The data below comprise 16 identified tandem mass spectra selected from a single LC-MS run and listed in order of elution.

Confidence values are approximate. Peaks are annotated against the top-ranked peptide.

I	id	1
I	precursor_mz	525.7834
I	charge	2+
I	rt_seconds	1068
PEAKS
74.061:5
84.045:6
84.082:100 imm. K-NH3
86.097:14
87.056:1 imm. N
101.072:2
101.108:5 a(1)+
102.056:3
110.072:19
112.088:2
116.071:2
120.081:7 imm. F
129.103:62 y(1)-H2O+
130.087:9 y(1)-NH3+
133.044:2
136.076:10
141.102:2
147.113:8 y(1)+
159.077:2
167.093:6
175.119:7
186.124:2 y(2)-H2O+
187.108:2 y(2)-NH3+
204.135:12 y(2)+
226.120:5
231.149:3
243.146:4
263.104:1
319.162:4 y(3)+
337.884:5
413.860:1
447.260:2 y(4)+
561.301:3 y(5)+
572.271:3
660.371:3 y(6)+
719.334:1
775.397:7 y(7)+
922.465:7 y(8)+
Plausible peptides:
  KFDVNKDGK, 0.99
Mass error: +1.6 ppm

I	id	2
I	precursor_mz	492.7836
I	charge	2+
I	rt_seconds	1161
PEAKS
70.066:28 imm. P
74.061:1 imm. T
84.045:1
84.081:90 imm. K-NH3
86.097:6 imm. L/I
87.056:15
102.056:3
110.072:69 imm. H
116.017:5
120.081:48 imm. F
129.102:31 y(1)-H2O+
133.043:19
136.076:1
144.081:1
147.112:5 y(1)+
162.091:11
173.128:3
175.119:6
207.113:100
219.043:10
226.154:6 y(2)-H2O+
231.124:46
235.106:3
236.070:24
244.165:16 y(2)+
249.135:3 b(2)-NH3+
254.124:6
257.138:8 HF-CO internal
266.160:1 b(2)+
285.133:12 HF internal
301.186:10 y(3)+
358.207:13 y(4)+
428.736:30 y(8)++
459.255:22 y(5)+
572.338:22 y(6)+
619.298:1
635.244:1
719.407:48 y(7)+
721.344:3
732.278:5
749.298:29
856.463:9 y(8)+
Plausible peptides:
  KHFLTGGPK, 0.99
Mass error: -2.6 ppm

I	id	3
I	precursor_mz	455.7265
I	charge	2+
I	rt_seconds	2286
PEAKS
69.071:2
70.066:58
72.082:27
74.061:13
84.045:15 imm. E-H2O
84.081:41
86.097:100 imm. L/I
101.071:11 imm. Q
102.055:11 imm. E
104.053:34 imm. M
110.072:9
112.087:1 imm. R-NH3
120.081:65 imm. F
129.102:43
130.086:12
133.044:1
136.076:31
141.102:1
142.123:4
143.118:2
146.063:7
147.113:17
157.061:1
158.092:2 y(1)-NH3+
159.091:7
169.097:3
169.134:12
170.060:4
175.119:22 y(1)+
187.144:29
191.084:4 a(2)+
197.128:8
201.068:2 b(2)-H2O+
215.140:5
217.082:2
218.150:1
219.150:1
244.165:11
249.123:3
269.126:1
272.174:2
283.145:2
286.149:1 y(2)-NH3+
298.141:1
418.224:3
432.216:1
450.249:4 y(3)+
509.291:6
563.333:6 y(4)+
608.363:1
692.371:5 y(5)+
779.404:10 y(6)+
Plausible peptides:
  MSELFQR, 0.99
Mass error: +0.7 ppm

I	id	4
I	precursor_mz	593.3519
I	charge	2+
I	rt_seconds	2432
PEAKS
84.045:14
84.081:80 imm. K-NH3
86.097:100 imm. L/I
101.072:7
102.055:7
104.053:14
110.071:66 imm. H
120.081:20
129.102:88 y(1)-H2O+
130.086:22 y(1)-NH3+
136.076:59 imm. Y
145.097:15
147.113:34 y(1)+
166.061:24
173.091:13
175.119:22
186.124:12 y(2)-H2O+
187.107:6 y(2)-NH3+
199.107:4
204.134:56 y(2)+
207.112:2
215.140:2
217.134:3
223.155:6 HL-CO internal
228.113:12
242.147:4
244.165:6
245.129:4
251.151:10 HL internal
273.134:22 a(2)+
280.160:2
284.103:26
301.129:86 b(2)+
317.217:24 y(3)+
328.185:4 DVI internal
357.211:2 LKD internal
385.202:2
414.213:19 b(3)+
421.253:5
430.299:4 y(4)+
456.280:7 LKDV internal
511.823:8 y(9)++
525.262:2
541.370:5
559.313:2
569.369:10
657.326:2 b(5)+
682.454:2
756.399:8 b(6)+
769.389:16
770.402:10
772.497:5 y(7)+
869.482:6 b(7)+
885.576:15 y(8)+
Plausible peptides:
  YHLKDVILGK, 0.99
Mass error: -2.1 ppm

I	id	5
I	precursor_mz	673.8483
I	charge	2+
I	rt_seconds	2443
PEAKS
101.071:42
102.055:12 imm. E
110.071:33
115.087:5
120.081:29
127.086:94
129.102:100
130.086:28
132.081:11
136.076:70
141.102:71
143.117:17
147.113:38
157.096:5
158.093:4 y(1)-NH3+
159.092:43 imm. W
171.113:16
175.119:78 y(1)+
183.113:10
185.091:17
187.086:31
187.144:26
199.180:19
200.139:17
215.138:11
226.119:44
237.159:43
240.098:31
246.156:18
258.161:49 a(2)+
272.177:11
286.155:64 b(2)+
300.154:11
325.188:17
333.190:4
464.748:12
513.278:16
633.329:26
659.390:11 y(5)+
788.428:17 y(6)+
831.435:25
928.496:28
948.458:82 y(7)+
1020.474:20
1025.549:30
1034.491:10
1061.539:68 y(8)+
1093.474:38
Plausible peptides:
  VWIC[+57.0215]ENIKER, 0.99
Mass error: +0.6 ppm

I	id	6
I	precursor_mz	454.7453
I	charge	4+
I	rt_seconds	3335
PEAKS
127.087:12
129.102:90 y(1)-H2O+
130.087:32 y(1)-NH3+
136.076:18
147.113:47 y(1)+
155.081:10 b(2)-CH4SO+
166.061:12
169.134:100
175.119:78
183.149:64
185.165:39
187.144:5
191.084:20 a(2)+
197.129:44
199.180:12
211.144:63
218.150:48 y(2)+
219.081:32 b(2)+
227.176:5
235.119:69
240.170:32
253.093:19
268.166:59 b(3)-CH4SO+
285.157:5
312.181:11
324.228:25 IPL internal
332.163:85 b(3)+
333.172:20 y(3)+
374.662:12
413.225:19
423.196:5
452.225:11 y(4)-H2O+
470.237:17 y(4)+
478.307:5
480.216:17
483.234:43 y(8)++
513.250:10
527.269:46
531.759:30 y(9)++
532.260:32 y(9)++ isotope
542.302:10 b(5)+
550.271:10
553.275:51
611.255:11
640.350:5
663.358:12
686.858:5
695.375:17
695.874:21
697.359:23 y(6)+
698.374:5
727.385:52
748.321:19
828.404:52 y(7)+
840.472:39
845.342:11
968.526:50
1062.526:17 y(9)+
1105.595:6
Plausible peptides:
  M[+15.9949]AIPLLVPHMNLHDAK, 0.99
Mass error: -0.8 ppm
Probable co-eluting peptide: LPVIGNLHQLSLNTHR (4+), giving y(1)+ 175.12, b(2)+ 211.14, y(2)+ 312.18, y(3)+ 413.23, y(4)+ 527.27, y(5)+ 640.35, y(6)+ 727.39, y(7)+ 840.47, y(8)+ 968.53

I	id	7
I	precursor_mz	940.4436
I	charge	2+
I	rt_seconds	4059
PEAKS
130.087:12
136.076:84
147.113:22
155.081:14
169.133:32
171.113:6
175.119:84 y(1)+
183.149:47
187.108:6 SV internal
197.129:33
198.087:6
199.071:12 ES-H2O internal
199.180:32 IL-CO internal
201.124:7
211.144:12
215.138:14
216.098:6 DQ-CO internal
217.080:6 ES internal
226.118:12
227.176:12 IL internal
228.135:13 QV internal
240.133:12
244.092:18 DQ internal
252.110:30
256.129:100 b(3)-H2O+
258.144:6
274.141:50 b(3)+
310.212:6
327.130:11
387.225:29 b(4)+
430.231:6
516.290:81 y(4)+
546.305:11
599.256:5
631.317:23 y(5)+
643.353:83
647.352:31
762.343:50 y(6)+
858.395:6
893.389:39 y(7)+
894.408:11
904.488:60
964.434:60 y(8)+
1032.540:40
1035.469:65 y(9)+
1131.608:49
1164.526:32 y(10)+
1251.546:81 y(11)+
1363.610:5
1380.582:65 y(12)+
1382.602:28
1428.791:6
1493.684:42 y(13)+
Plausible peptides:
  SSVILESEAAMMDQVNR, 0.99
Mass error: -4.7 ppm

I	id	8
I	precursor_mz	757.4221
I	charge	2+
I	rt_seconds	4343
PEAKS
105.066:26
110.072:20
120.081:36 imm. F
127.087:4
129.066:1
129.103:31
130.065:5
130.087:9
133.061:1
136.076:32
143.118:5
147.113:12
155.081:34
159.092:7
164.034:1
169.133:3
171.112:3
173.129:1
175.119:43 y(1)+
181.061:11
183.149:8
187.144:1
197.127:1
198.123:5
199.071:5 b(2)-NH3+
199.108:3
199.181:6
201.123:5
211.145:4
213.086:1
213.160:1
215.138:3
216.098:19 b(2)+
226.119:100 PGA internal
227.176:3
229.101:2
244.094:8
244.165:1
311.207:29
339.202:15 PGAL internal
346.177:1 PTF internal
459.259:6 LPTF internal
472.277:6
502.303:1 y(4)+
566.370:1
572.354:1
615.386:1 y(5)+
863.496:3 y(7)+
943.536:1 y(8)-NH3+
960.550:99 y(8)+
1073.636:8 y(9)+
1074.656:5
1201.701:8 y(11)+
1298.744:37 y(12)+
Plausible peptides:
  SQPGALPTFLLVDR, 0.99
Mass error: -0.3 ppm

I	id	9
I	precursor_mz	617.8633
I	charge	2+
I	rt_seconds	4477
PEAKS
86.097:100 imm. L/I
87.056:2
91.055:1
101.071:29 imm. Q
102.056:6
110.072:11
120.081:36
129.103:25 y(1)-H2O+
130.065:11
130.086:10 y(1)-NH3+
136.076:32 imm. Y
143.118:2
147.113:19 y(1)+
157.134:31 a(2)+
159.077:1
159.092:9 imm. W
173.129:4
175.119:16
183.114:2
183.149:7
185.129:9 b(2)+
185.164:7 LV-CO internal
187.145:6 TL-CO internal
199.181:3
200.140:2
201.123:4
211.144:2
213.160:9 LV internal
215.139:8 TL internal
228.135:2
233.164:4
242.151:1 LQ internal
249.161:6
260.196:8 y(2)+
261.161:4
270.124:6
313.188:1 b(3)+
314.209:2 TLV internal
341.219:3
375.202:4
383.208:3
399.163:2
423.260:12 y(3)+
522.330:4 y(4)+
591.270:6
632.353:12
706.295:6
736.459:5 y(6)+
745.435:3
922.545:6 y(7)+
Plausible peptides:
  ALQWTLVYLK, 0.99
Mass error: -0.1 ppm
Protein: (thale cress) hypothetical protein (At1g68300, A0A178W6R0)
Position in protein: 25-34

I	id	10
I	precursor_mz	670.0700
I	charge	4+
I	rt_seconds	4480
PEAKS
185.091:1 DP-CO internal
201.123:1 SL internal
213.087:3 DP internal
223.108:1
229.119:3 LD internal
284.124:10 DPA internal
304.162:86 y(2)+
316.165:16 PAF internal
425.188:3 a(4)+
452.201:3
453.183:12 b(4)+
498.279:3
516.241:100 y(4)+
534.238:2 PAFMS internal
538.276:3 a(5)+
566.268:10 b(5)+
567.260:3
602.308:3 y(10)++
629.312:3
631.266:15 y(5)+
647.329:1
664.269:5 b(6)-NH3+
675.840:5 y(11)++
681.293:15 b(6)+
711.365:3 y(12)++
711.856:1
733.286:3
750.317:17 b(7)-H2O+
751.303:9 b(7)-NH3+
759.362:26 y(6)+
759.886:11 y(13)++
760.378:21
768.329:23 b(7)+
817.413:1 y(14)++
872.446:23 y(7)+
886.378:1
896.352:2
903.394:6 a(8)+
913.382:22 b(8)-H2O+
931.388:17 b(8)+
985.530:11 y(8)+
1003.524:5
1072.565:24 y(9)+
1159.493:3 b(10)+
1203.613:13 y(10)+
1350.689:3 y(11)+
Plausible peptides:
  NSNHLDSYLDPAFMSLIKDPDER, 0.99
Mass error: +0.7 ppm

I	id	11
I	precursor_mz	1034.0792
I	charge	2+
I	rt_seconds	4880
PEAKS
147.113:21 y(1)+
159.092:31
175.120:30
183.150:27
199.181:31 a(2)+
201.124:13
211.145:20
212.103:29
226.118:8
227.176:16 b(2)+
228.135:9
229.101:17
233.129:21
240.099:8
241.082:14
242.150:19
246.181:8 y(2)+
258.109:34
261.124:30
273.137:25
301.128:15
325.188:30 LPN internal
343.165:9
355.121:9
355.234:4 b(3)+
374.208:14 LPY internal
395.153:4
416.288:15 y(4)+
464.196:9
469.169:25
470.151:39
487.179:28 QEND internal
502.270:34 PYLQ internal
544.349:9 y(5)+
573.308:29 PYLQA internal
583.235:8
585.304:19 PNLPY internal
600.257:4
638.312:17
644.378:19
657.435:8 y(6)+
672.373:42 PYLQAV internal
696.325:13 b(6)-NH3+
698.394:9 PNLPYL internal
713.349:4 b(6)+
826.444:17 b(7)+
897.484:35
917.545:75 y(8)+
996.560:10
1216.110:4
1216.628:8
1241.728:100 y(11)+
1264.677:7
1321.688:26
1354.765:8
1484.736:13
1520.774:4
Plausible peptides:
  LIQENDLPNLPYLQAVVK, 0.99
Mass error: +1.3 ppm

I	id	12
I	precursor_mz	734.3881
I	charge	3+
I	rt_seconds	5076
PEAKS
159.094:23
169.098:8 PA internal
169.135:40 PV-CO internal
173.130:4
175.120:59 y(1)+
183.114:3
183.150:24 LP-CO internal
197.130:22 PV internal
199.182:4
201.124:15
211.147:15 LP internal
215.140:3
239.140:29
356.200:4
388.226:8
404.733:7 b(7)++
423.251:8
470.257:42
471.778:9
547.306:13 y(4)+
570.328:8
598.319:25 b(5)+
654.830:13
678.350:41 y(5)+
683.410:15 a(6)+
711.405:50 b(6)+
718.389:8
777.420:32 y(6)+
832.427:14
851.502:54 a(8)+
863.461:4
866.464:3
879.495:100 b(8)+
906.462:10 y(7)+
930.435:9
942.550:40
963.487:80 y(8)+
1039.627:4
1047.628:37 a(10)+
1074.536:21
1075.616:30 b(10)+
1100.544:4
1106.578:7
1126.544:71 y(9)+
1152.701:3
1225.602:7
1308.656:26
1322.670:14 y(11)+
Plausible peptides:
  ARPC[+57.0215]LLPAPVYGEVMQMLR, 0.99
Mass error: +4.8 ppm

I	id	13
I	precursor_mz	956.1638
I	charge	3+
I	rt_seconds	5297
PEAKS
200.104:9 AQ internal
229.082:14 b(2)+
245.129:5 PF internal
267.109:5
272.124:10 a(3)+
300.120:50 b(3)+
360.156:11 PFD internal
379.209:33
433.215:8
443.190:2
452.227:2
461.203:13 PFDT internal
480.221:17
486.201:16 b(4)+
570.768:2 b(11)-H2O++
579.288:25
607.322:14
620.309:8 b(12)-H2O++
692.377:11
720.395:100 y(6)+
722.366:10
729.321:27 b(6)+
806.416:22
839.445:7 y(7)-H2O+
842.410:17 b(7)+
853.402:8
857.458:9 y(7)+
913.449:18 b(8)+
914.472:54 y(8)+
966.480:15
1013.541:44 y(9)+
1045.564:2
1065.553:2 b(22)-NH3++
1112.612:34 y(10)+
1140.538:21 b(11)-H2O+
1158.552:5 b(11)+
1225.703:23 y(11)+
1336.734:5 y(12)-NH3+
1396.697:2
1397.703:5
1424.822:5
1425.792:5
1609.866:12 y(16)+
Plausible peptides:
  [+42.0106]-ADAWKDLASGTVGGAAQLVVGHPFDTIK, 0.99
Mass error: +1.2 ppm

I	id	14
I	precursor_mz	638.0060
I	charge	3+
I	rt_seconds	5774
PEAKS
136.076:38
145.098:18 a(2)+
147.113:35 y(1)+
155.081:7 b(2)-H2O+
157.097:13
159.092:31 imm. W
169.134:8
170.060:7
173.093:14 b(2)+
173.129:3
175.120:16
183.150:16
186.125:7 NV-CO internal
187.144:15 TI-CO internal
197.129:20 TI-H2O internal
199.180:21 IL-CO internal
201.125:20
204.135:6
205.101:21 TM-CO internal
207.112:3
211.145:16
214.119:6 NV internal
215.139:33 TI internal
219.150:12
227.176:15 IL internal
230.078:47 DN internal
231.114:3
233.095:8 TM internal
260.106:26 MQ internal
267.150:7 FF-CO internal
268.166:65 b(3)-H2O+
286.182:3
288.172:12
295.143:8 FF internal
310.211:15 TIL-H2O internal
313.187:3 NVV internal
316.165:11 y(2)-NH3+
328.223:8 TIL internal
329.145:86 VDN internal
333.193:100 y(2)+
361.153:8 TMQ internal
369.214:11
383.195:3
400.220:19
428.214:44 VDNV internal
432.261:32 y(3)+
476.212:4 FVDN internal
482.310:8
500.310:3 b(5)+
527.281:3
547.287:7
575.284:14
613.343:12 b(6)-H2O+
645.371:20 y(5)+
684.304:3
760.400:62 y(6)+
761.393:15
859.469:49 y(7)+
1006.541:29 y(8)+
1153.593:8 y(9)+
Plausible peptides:
  ATILTMQFFVDNVVWK, 0.99
Mass error: -0.1 ppm

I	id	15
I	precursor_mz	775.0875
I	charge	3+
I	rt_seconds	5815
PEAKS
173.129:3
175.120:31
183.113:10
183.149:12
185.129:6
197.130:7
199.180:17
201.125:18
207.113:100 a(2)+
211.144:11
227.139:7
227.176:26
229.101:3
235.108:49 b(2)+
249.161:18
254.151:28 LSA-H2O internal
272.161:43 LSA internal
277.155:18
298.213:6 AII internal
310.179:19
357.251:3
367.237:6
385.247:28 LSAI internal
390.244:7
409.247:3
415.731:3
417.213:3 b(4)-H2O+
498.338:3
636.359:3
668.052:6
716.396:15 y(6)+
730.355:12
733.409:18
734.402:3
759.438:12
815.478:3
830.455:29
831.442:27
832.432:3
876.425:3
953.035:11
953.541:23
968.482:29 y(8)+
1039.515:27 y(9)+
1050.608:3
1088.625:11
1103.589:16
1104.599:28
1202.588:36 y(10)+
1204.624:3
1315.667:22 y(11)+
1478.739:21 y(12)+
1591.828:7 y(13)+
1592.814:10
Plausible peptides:
  AYLSAIILYLYAHDLQQAEK, 0.90
Mass error: +6.3 ppm

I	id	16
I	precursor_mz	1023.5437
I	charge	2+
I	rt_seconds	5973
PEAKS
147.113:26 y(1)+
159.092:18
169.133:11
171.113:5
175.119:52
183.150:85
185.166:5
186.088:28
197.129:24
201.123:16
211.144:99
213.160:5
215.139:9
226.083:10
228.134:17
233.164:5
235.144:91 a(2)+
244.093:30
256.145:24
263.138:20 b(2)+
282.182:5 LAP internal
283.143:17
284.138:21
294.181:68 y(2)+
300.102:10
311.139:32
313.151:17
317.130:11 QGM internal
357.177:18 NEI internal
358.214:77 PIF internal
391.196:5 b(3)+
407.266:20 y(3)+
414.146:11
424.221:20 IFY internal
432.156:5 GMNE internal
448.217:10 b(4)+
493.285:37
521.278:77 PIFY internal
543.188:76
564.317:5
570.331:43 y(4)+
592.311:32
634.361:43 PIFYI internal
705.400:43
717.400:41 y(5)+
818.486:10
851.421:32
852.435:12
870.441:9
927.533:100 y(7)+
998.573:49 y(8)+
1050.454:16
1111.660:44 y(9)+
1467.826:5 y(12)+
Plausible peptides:
  YVQGMNEILAPIFYIFK, 0.99
Mass error: +1.6 ppm

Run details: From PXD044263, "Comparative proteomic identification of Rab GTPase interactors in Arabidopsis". organism=Arabidopsis thaliana. The sample was digested using trypsin. Spectrometer: Q Exactive.